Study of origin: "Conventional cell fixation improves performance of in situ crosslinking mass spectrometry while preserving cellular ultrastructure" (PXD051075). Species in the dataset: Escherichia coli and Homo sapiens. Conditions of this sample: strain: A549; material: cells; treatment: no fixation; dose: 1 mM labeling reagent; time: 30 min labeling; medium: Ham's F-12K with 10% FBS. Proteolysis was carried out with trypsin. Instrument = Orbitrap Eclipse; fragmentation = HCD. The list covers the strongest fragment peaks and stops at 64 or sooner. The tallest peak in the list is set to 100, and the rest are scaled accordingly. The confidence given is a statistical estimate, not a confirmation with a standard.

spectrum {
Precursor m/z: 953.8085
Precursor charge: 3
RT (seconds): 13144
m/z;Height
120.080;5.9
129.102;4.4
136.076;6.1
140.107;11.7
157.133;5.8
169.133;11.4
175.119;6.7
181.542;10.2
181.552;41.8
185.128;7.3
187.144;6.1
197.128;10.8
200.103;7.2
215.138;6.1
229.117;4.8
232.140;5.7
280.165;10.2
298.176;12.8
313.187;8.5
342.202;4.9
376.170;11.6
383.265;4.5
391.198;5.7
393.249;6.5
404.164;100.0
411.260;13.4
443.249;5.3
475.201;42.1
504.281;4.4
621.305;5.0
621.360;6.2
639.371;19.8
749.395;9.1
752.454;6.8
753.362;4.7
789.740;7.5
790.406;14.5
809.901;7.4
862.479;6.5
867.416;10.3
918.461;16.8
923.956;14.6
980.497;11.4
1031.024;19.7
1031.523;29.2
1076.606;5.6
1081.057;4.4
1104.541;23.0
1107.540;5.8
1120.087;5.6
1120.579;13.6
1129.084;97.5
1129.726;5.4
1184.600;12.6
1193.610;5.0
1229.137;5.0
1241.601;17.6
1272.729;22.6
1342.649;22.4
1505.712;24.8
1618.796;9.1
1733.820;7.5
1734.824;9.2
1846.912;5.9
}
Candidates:
- C[Pyro-carbamidomethyl]FLAQPVTLLDIYTHWQQTSELGR [70%]
- none of these [30%]
Peak annotations: y(1) 175.119 | y(2) 232.140 | y(7) 790.406 | y(8) 918.461 | y(9) 1104.541 | y(10)++ 621.305 | y(11) 1342.649 | y(12) 1505.712 | y(12)++ 753.362 | y(13)++ 809.901 | y(14) 1733.820 | y(14)++ 867.416 | y(15) 1846.912 | y(15)++ 923.956 | y(16)++ 980.497 | y(17)++ 1031.024 | y(19)++ 1129.084 | b(3) 404.164 | b(4) 475.201 | y(19)-H2O++ 1120.087 | y(19)-NH3++ 1120.579 | y(20)-NH3++ 1184.600 | a(3) 376.170 | int LA-CO 157.133 | int PV-CO 169.133 | int LA 185.128 | int TL-CO 187.144 | int PV 197.128 | int AQ 200.103 | int TL 215.138 | int LD 229.117 | int PVT-H2O 280.165 | int PVT 298.176 | int LAQ 313.187 | int LLD 342.202 | int PVTL 411.260 | int TLLD 443.249 | int PVTLLD 639.371 | F immonium 120.080 | Y immonium 136.076 | y(17)++ isotope 1031.523 | y(14) isotope 1734.824